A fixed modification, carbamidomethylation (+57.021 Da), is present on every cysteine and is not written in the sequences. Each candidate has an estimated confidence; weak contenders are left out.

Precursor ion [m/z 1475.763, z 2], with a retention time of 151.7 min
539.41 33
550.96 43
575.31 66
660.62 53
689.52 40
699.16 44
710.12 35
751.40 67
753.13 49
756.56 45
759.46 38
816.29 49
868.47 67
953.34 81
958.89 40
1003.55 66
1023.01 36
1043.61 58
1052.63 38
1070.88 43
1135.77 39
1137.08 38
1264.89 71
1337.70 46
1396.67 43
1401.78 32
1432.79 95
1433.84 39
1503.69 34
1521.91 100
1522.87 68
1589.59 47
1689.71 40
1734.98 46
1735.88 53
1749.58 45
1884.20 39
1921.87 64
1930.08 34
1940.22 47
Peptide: LGLASSNLQQGFTLSGLGALAEASLTCDR
Chance of being right: 0.60
Observed mass: 2949.511 Da
Peak labels: y6 at 751.40 | y17 iso1 at 1735.88 | y17 at 1734.98 | b8 at 756.56 | y10 at 1135.77 | b11-NH3 at 1052.63

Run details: This sample is of Escherichia coli origin. The sample: material: cells. Enzyme: trypsin. The peptide ions were fragmented by CID; the mass spectrometer was LTQ Orbitrap Elite. Fragment m/z values are accurate only to about 0.5.